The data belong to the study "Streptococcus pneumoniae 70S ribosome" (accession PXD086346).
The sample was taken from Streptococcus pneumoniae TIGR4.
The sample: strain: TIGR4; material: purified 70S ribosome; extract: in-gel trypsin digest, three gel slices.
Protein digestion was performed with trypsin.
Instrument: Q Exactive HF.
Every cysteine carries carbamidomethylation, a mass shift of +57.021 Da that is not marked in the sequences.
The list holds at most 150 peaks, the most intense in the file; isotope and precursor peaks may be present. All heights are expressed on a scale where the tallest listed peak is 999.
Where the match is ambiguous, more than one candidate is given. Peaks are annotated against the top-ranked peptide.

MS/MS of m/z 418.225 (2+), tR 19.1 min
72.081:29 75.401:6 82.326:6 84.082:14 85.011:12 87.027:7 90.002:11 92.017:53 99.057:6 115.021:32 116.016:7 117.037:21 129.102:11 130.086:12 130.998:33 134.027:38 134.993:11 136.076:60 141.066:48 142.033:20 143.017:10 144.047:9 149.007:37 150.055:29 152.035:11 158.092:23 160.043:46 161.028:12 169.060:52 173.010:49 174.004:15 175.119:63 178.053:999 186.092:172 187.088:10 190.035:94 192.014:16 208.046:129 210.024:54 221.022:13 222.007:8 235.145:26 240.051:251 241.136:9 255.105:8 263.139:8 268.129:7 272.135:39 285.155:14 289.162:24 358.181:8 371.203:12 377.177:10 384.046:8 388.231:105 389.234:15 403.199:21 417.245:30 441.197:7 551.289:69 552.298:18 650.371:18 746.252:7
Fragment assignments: 175.119 = y(1), 289.162 = y(2), 388.231 = y(3), 551.289 = y(4), 285.155 = b(3), 272.135 = y(2)-NH3, 371.203 = y(3)-NH3, 169.060 = b(2)-NH3, 268.129 = b(3)-NH3, 158.092 = a(2), 72.081 = imm(V), 136.076 = imm(Y), 389.234 = y(3) isotope
Sequence: ANVYVNR 99%
Modifications: none
Chemical formula: C36H58N12O11
Matched intensity: 17%
Neutral mass: 834.435 Da